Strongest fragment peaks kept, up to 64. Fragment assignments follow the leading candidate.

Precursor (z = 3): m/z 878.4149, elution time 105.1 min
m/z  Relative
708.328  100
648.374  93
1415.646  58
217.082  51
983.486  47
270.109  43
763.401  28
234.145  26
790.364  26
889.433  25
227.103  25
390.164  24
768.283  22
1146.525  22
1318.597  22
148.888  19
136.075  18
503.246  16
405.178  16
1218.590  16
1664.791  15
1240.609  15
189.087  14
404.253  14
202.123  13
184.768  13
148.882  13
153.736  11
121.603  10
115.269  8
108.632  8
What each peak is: y2 +SK at 234.145; y4 +GL at 404.253; y6 +PF at 648.374; y7 +D at 763.401; y9 +GY at 983.486; y12 +GDY at 1318.597; y13 +P at 1415.646; y13^2 at 708.328; b2 +SE at 217.082; b11 at 1218.590; a2 at 189.087; int. PE at 227.103; int. PGD at 270.109; int. PEY at 390.164; imm. Y at 136.075
ID: SEIPEYLTGEVPGDYGYDPFGLSK (good)
Mods: none | Molecular formula: C121H173N25O41 | Intensity explained: 70% | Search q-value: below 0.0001 | Taxon: Pisum sativum

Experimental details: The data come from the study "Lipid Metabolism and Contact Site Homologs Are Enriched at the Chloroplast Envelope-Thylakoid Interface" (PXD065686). This sample is of Lathyrus oleraceus origin. Sample conditions: material: chloroplast membrane fraction; extract: sucrose gradient membrane fraction, in-gel tryptic digest. Cleavage enzyme: trypsin. Acquired on Orbitrap Eclipse.